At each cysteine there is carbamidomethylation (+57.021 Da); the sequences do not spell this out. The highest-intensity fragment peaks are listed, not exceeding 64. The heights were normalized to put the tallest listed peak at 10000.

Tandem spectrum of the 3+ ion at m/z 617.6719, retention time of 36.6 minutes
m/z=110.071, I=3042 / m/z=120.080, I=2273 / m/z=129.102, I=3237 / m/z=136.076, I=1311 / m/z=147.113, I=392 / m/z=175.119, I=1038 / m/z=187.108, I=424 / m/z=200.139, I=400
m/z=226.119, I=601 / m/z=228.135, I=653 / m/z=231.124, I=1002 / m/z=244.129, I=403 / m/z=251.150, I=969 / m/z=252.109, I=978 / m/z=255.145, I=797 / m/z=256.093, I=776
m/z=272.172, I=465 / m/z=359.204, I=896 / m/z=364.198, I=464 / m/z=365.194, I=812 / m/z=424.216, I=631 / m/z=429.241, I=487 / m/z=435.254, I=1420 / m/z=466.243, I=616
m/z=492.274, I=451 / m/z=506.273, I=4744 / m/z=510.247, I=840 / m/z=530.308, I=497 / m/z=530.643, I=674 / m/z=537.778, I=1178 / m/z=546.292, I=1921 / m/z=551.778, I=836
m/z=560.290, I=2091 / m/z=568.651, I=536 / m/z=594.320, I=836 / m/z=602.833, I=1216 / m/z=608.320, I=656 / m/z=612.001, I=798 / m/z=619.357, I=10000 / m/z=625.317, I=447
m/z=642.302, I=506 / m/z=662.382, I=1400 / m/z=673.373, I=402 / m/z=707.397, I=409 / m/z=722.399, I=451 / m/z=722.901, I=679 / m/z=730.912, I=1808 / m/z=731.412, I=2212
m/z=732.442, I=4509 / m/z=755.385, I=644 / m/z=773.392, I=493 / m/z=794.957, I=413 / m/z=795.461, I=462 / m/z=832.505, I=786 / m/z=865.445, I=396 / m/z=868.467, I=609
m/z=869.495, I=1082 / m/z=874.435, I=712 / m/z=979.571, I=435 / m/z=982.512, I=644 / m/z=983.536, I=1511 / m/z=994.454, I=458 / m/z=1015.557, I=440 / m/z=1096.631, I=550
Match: FDKHNLINHLIFSPR, 99%
Molecular formula: C86H131N25O21
Theoretical neutral mass: 1849.9951 Da
Bonds covered: 14 of 14
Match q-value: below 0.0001
Order not fixed by the main ion series: none
Marked peaks: 110.071 immonium H; 120.080 immonium F; 175.119 y1; 200.139 internal-NL-CO; 228.135 internal-NL; 244.129 internal-DK; 251.150 internal-HL; 252.109 internal-HN; 255.145 y2-NH3; 272.172 y2; 359.204 y3; 365.194 internal-HNL; 435.254 y7++; 492.274 y8++; 506.273 y4; 510.247 b4-H2O; 530.308 y13+++; 530.643 y13+++ isotope; 551.778 b9-NH3++; 560.290 b9++; 568.651 y14+++; 608.320 b10-NH3++; 612.001 precursor-NH3+++; 619.357 y5; 642.302 b5; 662.382 y11++; 673.373 b11++; 722.399 y12-NH3++; 722.901 y12-NH3++ isotope; 730.912 y12++; 731.412 y12++ isotope; 732.442 y6; 755.385 b6; 794.957 y13++; 795.461 y13++ isotope; 868.467 b7; 869.495 y7; 982.512 b8; 983.536 y8; 1096.631 y9

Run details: The sample comes from Prevotella intermedia ATCC 25611 = DSM 20706. Conditions of this sample: strain: ATCC 25611; medium: brain-heart infusion and tryptic soy broth with hemin, vitamin K and cysteine; time: 24 h growth. Proteins were cut into peptides with trypsin. Spectra were acquired on Orbitrap Fusion Lumos.